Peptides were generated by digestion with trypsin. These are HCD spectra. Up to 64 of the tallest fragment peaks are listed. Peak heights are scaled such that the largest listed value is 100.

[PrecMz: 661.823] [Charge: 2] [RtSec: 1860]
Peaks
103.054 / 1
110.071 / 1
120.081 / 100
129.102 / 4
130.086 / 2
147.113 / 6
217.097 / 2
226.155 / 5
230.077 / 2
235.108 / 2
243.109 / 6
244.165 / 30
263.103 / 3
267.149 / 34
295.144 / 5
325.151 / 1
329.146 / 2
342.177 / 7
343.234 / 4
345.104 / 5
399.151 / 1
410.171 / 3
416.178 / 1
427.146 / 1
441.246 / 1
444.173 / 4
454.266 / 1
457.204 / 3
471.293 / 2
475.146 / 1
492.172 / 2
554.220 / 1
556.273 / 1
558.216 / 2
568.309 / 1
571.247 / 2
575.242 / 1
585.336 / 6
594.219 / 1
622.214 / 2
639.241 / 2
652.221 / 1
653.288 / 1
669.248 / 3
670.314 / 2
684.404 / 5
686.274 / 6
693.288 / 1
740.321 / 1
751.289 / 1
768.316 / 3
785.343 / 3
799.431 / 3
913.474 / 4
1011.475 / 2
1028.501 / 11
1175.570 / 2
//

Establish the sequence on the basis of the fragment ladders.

A precursor at m/z 661.823 with charge 2+ means a neutral mass of 1321.631 Da.

y-ion ladder, read starting at the C-terminus, from H2O plus a proton (19.018):
y1 147.113: +128.095 = K
y2 244.165: +97.052 = P
y3 343.234: +99.069 = V
y4 471.293: +128.059 = Q
y5 585.336: +114.043 = N
y6 684.404: +99.068 = V
y7 799.431: +115.027 = D
y8 913.474: +114.043 = N
y9 1028.501: +115.027 = D
y10 1175.570: +147.069 = F
Last y ion to MH+: 147.07 = F

Starting from a proton (1.007), the b series reads from the N-terminus:
b2 295.144: +294.137 = a gap consistent with F + F
b3 410.171: +115.027 = D
b5 639.241: +229.070 = possibly D + N

The match is the peptide FFDNDVNQVPK. Its calculated mass is 1321.630 Da.

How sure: 99%
Peak assignments: 120.08 (imm F); 129.10 (y1-H2O); 130.09 (y1-NH3); 147.11 (y1); 226.16 (y2-H2O); 230.08 (internal DN); 235.11 (internal FD-CO); 243.11 (internal NQ); 244.17 (y2); 263.10 (internal FD); 267.15 (a2); 295.14 (b2); 329.15 (internal NDV); 342.18 (internal VNQ); 343.23 (y3); 345.10 (internal DND); 410.17 (b3); 441.25 (internal VNQV); 444.17 (internal DNDV); 454.27 (y4-NH3); 457.20 (internal DVNQ); 471.29 (y4); 492.17 (internal FDND); 568.31 (y5-NH3); 585.34 (y5); 622.21 (b5-NH3); 639.24 (b5); 684.40 (y6); 799.43 (y7); 913.47 (y8); 1011.48 (y9-NH3); 1028.50 (y9); 1175.57 (y10)